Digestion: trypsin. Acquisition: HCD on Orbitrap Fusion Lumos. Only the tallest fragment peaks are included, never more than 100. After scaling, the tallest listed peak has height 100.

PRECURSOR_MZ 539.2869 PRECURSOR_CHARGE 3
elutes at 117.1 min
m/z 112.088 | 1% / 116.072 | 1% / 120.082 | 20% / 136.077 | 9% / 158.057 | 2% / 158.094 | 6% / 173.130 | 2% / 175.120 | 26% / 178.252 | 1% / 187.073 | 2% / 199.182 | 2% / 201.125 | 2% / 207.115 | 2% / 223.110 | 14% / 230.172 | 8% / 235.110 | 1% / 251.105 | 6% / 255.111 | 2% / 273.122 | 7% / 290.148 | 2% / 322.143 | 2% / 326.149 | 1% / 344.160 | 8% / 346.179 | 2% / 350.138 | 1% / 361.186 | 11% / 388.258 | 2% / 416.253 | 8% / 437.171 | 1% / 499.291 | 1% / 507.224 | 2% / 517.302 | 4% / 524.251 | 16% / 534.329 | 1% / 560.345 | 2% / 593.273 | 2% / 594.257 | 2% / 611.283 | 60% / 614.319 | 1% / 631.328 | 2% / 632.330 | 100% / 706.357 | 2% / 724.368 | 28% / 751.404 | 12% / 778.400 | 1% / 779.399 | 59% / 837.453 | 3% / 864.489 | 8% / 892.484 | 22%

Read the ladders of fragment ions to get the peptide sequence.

The uncharged mass of the precursor at m/z 539.2869 (3+) is 1614.839 Da.

y series, C-terminal end first, starting from the mass of water plus a proton (19.018):
y1 175.120: +156.102 = R
y2 290.148: +115.028 = D
y3 361.186: +71.038 = A
y4 524.251: +163.065 = Y
y5 611.283: +87.032 = S
y6 724.368: +113.085 = L/I
y7 837.453: +113.085 = L/I
Last y ion to MH+: 778.39 = an open gap

The b series goes from the N-terminus, and its starting value is a proton (1.007):
b1 416.253: +415.246 = W with the terminal +229.16
b2 517.302: +101.049 = T
b3 632.330: +115.028 = D
b4 779.399: +147.069 = F
b5 892.484: +113.085 = L/I

The peptide assignment is [TMT6plex]-WTDFLISYADR, for which the calculated mass is 1614.824 Da. The mass differences alone cannot distinguish L from I.

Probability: 0.99
Peak annotations:
- 112.088: imm. R-NH3
- 120.082: imm. F
- 136.077: imm. Y
- 158.094: y_1-NH3
- 173.130: int IS-CO
- 175.120: y_1
- 187.073: int AD
- 201.125: int IS
- 207.115: int YA-CO
- 223.110: int SY-CO
- 230.172: whole tag
- 235.110: int YA
- 251.105: int SY
- 273.122: y_2-NH3
- 290.148: y_2
- 322.143: int SYA
- 344.160: y_3-NH3
- 350.138: int YAD
- 361.186: y_3
- 388.258: a_1
- 416.253: b_1
- 437.171: int SYAD
- 499.291: b_2-H2O
- 507.224: y_4-NH3
- 517.302: b_2
- 524.251: y_4
- 593.273: y_5-H2O
- 594.257: y_5-NH3
- 611.283: y_5
- 614.319: b_3-H2O
- 632.330: b_3
- 706.357: y_6-H2O
- 724.368: y_6
- 751.404: a_4
- 779.399: b_4
- 837.453: y_7
- 864.489: a_5
- 892.484: b_5